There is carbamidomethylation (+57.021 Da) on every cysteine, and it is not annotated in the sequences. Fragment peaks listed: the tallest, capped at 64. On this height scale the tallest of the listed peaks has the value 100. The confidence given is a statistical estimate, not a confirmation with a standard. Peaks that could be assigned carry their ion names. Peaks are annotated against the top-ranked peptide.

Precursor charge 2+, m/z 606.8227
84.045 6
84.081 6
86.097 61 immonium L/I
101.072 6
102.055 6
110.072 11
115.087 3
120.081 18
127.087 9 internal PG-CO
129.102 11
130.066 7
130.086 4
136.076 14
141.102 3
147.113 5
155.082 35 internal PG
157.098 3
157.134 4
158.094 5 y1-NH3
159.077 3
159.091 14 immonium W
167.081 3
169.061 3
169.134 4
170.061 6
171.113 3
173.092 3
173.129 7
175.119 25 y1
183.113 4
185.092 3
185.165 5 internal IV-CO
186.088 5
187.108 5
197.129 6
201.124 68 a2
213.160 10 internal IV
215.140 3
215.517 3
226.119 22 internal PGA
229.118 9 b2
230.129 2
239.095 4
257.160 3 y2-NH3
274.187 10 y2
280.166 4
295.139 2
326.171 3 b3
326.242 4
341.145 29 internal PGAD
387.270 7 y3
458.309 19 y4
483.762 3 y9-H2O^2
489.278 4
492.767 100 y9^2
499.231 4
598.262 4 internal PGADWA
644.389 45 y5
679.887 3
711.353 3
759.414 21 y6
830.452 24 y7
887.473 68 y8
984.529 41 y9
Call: DLPGADWAIVR
Chance of being right: 99%
Formula: C55H85N15O16
Monoisotopic mass: 1211.6299 Da
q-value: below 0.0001
Source protein: Probable allantoicase (alc, Q0RQQ6)
Organism: Frankia alni
Order not fixed by the main ion series: D1-L2

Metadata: This sample is of Frankia alni ACN14a origin. Sample details: strain: ACN14a. Protein digestion was performed with trypsin. Measured on Q Exactive.